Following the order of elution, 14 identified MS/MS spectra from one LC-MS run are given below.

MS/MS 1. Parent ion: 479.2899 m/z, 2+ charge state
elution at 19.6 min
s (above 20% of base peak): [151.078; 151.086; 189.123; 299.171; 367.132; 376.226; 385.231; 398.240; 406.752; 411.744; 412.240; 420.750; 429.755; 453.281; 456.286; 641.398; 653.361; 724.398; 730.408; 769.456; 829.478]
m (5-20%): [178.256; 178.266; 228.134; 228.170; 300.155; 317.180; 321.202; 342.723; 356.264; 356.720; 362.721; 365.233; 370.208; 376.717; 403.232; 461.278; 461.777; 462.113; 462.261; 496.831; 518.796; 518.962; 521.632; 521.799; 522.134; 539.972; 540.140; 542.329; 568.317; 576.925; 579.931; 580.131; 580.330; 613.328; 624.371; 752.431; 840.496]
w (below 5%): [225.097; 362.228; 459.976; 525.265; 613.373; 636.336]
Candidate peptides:
* KVKDAVQAV: 99%
Mass error: -0.2 ppm | Intensity explained: 60% | Source protein: Protein odr-4 homolog (ODR4, Q5SWX8)
Annotated peaks:
189.123,y2
317.180,y3
730.408,y7
829.478,y8
228.170,b2
356.264,b3
542.329,b5
641.398,b6
321.202,b6²⁺
769.456,b7
385.231,b7²⁺
840.496,b8
420.750,b8²⁺
299.171,y3-H2O
300.155,y3-NH3
398.240,y4-H2O
453.281,b4-H2O
624.371,b6-NH3
752.431,b7-NH3
376.226,b7-H2O²⁺
376.717,b7-NH3²⁺
411.744,b8-H2O²⁺
412.240,b8-NH3²⁺
228.134,internal-VQ
370.208,internal-AVQA

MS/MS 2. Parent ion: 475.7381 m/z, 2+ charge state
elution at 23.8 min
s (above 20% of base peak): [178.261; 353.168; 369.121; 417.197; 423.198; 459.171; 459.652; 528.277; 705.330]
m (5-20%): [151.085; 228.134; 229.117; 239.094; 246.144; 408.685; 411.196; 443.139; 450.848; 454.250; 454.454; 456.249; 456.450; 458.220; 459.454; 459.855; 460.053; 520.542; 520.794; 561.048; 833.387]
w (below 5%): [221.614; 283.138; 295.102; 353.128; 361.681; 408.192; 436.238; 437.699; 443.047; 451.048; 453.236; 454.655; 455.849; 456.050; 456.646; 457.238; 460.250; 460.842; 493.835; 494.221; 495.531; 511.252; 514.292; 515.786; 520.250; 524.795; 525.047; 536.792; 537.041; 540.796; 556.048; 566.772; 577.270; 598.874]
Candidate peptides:
* HVDAPGQQV: 99%
Mass error: -0.1 ppm | Intensity explained: 48% | Source protein: Protein NDRG4 (NDRG4, Q9ULP0)
Annotated peaks:
246.144,y2
528.277,y5
423.198,b4
520.250,b5
577.270,b6
705.330,b7
353.168,b7²⁺
833.387,b8
417.197,b8²⁺
228.134,y2-H2O
229.117,y2-NH3
511.252,y5-NH3
408.192,b8-H2O²⁺
408.685,b8-NH3²⁺
283.138,internal-PGQ
411.196,internal-PGQQ

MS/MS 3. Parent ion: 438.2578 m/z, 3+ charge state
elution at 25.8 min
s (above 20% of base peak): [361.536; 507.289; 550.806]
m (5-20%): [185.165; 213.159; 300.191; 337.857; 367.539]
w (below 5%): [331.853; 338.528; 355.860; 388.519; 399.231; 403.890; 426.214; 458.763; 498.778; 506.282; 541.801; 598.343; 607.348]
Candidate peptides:
* VLSPTVQISNRV: 90%
Mass error: +0.4 ppm | Intensity explained: 75% | Source protein: RalA-binding protein 1 (RALBP1, Q15311)
Annotated peaks:
458.763,y8²⁺
507.289,y9²⁺
338.528,y9³⁺
550.806,y10²⁺
367.539,y10³⁺
607.348,y11²⁺
213.159,b2
300.191,b3
598.343,b11²⁺
399.231,y7-H2O²⁺
498.778,y9-NH3²⁺
541.801,y10-H2O²⁺
185.165,a2

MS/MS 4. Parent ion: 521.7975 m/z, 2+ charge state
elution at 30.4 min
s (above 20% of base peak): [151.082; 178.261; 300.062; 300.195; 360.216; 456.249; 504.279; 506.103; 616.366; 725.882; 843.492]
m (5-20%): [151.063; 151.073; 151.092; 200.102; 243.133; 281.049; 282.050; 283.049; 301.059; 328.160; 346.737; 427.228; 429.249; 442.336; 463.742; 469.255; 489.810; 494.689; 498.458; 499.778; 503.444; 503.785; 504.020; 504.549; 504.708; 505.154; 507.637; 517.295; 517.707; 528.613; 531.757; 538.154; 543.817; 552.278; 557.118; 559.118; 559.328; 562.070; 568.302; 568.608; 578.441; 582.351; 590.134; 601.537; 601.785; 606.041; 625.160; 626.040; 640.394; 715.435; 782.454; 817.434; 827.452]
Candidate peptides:
* AQQVVKQEL: 99%
Mass error: -1.4 ppm | Intensity explained: 20% | Source protein: Transcription factor EB (TFEB, P19484)
Annotated peaks:
517.295,y4
616.366,y5
715.435,y6
843.492,y7
200.102,b2
328.160,b3
427.228,b4
782.454,b7
456.249,b8²⁺
243.133,y2-H2O

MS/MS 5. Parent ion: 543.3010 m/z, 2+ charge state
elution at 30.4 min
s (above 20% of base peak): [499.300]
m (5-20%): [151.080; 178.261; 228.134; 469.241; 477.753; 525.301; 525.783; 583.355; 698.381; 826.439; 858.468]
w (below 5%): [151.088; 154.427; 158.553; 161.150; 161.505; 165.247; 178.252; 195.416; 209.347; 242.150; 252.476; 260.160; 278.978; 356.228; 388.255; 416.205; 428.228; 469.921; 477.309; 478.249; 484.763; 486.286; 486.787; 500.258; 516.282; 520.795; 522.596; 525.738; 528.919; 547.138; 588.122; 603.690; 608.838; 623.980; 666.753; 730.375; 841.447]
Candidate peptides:
* VQKNIDQQI: 99%
Mass error: -0.2 ppm | Intensity explained: 27% | Source protein: Pre-mRNA-splicing factor 38B (PRPF38B, Q5VTL8)
Annotated peaks:
260.160,y2
730.375,y6
858.468,y7
228.134,b2
356.228,b3
583.355,b5
698.381,b6
826.439,b7
477.753,b8²⁺
242.150,y2-H2O
841.447,y7-NH3
484.763,y8-H2O²⁺
469.241,b8-NH3²⁺

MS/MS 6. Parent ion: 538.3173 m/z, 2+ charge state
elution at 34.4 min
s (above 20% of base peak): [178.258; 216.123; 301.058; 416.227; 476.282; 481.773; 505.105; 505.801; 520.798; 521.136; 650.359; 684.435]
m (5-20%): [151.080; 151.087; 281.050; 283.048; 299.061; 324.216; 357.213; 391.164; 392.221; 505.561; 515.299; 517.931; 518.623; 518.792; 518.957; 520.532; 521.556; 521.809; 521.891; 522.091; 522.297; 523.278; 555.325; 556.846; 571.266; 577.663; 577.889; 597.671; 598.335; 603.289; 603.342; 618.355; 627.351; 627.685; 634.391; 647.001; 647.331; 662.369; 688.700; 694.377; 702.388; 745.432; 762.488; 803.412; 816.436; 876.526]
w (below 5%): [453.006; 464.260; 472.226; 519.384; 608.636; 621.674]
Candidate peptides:
* AQNKLFNKI: 90%
Mass error: +1.4 ppm | Intensity explained: 7% | Source protein: KAT8 regulatory NSL complex subunit 3 (KANSL3, Q9P2N6)
Annotated peaks:
634.391,y5
762.488,y6
876.526,y7
555.325,b5
702.388,b6
816.436,b7
357.213,y3-NH3
464.260,b8-NH3²⁺

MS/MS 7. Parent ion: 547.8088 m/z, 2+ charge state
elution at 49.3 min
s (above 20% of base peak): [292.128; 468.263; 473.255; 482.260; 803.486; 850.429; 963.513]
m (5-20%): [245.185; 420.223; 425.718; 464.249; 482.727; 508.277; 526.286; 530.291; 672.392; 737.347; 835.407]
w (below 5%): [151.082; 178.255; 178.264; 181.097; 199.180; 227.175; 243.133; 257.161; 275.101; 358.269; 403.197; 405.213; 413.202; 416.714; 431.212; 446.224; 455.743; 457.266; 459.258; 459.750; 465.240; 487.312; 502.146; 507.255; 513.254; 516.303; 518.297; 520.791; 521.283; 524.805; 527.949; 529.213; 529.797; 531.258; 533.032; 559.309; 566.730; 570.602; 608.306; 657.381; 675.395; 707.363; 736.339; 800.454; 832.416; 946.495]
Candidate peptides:
* YQKSTELLI: 99%
Mass error: +1.0 ppm | Intensity explained: 70%
Annotated peaks:
245.185,y2
358.269,y3
487.312,y4
675.395,y6
803.486,y7
292.128,b2
420.223,b3
507.255,b4
608.306,b5
737.347,b6
850.429,b7
425.718,b7²⁺
963.513,b8
482.260,b8²⁺
227.175,y2-H2O
657.381,y6-H2O
457.266,y8-H2O²⁺
275.101,b2-NH3
403.197,b3-NH3
832.416,b7-H2O
416.714,b7-H2O²⁺
946.495,b8-NH3
473.255,b8-H2O²⁺
243.133,internal-EL
257.161,internal-QK
431.212,internal-STEL
446.224,internal-KSTE

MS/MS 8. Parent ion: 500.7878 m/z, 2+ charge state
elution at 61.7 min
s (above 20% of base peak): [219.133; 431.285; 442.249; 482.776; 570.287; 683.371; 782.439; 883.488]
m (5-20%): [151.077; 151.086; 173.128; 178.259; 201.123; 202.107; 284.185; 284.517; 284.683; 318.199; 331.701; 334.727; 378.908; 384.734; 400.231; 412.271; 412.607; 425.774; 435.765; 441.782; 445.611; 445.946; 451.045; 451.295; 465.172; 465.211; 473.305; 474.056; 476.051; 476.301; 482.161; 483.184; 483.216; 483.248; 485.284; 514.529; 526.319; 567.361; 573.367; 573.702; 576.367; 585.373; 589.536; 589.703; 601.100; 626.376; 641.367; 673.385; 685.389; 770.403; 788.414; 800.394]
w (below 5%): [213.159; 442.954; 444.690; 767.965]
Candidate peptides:
* VLDGGQIVTV: 99%
Mass error: +1.0 ppm | Intensity explained: 40% | Source protein: Excitatory amino acid transporter 2 (SLC1A2, P43004)
Annotated peaks:
219.133,y2
318.199,y3
431.285,y4
673.385,y7
788.414,y8
213.159,b2
570.287,b6
683.371,b7
782.439,b8
883.488,b9
201.123,y2-H2O
770.403,y8-H2O

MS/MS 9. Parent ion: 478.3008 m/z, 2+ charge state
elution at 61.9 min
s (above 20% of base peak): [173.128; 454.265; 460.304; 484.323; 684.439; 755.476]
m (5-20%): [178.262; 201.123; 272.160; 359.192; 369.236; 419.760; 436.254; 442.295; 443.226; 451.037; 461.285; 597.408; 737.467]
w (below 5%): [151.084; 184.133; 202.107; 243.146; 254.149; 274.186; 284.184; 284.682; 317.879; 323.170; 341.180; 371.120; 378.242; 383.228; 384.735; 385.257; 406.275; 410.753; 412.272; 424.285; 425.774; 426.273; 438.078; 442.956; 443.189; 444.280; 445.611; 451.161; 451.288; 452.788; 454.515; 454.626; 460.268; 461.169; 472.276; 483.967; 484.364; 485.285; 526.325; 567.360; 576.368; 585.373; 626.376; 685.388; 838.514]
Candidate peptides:
* SLASLPLRV: 99%
Mass error: +0.9 ppm | Intensity explained: 69% | Source protein: Putative lipid scramblase CLPTM1 (CLPTM1, O96005)
Annotated peaks:
274.186,y2
484.323,y4
597.408,y5
684.439,y6
755.476,y7
378.242,y7²⁺
201.123,b2
272.160,b3
359.192,b4
472.276,b5
838.514,b8
419.760,b8²⁺
737.467,y7-H2O
369.236,y7-H2O²⁺
425.774,y8-H2O²⁺
426.273,y8-NH3²⁺
254.149,b3-H2O
341.180,b4-H2O
454.265,b5-H2O
410.753,b8-H2O²⁺
173.128,a2
444.280,a5

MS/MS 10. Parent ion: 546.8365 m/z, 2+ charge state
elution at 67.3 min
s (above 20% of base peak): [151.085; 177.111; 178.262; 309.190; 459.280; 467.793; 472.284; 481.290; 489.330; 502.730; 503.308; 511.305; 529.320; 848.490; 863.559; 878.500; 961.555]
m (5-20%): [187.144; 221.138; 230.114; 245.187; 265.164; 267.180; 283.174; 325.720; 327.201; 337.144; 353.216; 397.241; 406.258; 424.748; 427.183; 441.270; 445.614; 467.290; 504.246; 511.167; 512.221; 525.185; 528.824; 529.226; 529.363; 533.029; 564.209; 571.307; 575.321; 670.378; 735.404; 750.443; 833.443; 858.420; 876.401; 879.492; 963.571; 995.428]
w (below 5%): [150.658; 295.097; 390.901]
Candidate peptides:
* TQTKLYLIL: 95%
Mass error: -0.5 ppm | Intensity explained: 31% | Source protein: SNF-related serine/threonine-protein kinase (SNRK, Q9NRH2)
Annotated peaks:
245.187,y2
863.559,y7
230.114,b2
735.404,b6
848.490,b7
424.748,b7²⁺
481.290,b8²⁺
472.284,b8-H2O²⁺

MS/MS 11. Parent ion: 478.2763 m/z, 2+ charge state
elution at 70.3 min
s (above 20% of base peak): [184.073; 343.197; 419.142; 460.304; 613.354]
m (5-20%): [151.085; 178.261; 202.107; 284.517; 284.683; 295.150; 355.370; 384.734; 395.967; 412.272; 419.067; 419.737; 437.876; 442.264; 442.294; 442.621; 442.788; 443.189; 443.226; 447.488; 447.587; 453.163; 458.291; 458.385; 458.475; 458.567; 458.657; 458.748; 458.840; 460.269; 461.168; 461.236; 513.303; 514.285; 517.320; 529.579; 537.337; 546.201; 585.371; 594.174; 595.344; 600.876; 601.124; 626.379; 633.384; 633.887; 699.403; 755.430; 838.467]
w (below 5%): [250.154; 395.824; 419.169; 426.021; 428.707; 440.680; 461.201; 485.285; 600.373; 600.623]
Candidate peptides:
* SILEAVPQV: 99%
Mass error: -0.6 ppm | Intensity explained: 35% | Source protein: GMP reductase 1 (GMPR, P36959)
Annotated peaks:
343.197,y3
442.264,y4
513.303,y5
755.430,y7
514.285,b5
613.354,b6
838.467,b8
595.344,b6-H2O

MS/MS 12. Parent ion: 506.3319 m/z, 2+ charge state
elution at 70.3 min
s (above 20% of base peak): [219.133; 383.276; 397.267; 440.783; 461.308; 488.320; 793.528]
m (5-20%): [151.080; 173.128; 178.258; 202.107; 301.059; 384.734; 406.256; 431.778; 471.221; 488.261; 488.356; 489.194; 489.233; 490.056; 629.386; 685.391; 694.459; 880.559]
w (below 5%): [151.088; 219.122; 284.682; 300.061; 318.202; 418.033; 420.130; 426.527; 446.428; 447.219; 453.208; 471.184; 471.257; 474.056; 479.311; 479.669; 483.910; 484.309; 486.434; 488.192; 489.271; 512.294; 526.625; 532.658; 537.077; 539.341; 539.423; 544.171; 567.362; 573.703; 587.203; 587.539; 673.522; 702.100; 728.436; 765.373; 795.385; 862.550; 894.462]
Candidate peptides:
* RLIPTLVSI: 98%
Mass error: +0.4 ppm | Intensity explained: 54% | Source protein: Importin-9 (IPO9, Q96P70)
Annotated peaks:
219.133,y2
318.202,y3
629.386,y6
383.276,b3
694.459,b6
793.528,b7
397.267,b7²⁺
880.559,b8
440.783,b8²⁺
862.550,b8-H2O
431.778,b8-H2O²⁺

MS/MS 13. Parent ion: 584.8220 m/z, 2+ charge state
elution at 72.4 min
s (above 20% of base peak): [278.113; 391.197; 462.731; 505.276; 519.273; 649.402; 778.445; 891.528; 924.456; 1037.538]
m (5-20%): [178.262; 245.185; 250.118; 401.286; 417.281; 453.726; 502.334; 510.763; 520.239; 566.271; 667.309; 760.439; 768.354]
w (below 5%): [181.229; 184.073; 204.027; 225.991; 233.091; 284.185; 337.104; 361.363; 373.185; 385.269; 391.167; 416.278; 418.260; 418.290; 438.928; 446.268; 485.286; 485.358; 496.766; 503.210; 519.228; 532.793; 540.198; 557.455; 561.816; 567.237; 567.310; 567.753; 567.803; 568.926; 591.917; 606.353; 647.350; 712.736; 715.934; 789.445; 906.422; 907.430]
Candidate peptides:
* NYIEFTRIL: 99%
Mass error: +0.5 ppm | Intensity explained: 85%
Annotated peaks:
245.185,y2
401.286,y3
502.334,y4
649.402,y5
778.445,y6
891.528,y7
446.268,y7²⁺
278.113,b2
391.197,b3
520.239,b4
667.309,b5
768.354,b6
924.456,b7
462.731,b7²⁺
1037.538,b8
519.273,b8²⁺
760.439,y6-H2O
373.185,b3-H2O
503.210,b4-NH3
907.430,b7-NH3
453.726,b7-H2O²⁺
510.763,b8-NH3²⁺
250.118,a2

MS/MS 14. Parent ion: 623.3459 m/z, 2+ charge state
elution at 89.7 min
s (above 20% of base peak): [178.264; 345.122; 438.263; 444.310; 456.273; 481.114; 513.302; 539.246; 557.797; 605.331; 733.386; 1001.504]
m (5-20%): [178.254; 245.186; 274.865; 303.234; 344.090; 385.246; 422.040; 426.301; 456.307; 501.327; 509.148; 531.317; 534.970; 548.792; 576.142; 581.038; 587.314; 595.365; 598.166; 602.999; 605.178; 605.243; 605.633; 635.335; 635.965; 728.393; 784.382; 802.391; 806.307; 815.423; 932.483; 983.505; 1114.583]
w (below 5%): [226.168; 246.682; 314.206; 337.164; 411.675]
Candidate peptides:
* SLLAQNTSWLL: 99%
Mass error: +0.6 ppm | Intensity explained: 21% | Source protein: Thy-1 membrane glycoprotein (THY1, P04216)
Annotated peaks:
245.186,y2
733.386,y6
932.483,y8
314.206,b3
385.246,b4
513.302,b5
728.393,b7
815.423,b8
1001.504,b9
1114.583,b10

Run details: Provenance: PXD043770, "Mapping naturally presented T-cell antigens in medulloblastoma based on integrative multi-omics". Source species: Homo sapiens. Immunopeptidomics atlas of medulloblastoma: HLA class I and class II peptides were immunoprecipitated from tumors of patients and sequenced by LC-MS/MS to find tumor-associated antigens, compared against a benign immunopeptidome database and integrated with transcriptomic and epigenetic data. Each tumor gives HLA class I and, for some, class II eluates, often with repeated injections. Sample conditions: material: brain tumor tissue; clinical group: medulloblastoma; extract: HLA class I immunoprecipitation (W6/32). Peptides analyzed as is, no protease digest. Acquisition details: instrument Orbitrap Fusion Lumos, fragmentation CID.